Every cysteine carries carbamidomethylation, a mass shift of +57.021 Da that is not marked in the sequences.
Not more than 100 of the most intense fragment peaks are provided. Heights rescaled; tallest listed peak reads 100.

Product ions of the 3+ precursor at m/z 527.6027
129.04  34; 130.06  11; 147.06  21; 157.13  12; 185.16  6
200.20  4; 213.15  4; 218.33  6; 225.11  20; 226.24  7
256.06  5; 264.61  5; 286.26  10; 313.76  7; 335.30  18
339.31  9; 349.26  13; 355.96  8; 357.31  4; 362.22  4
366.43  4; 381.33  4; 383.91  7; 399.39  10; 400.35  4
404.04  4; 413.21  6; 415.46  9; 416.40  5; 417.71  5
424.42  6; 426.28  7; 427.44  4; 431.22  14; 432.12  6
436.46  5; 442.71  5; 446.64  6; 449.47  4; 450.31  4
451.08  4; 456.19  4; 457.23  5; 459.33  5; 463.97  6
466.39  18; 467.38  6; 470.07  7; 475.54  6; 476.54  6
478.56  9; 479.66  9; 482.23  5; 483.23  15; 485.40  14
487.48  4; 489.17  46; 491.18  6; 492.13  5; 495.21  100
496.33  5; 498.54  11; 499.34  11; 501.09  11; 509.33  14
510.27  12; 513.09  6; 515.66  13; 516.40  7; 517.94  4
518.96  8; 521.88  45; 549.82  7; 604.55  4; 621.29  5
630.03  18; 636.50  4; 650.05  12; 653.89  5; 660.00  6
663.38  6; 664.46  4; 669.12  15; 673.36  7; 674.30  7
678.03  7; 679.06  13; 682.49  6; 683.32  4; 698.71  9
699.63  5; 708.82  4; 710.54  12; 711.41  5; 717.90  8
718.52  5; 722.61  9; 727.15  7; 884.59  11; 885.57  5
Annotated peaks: 129.04: y1-18, 147.06: y1, 225.11: b2, 349.26: b6^2, 362.22: b3, 399.39: y7^2, 431.22: b4-98, 432.12: b4-98+i, 478.56: y9^2, 485.40: y4, 495.21: p-98^3, 521.88: p-18^3, 630.03: y12-98^2, 669.12: b13-98^2, 679.06: y12^2, 710.54: y6, 711.41: y6+i, 717.90: b13^2, 722.61: y13^2, 884.59: y8, 885.57: y8+i
Top candidate: HSHS[Phospho]PASSPKPLKK
Certainty: 95%
Modifications: phosphorylation on S4; Chemical formula: C66H110N21O22P; Monoisotopic mass: 1579.7872 Da; Mass error: -0.6 ppm; Intensity explained: 40%; Protein: Junctophilin-1 (JPH1, Q9HDC5); Order taken from the database: S4-P5, P9-K10, P11-K13

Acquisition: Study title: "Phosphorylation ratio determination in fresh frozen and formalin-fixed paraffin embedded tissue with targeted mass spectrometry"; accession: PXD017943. Taxon: Homo sapiens. Experimental condition: material: fresh frozen brain tissue; clinical group: normal brain. Data were collected on Orbitrap Fusion Lumos. Fragment masses are of low resolution, good to about 0.5 m/z.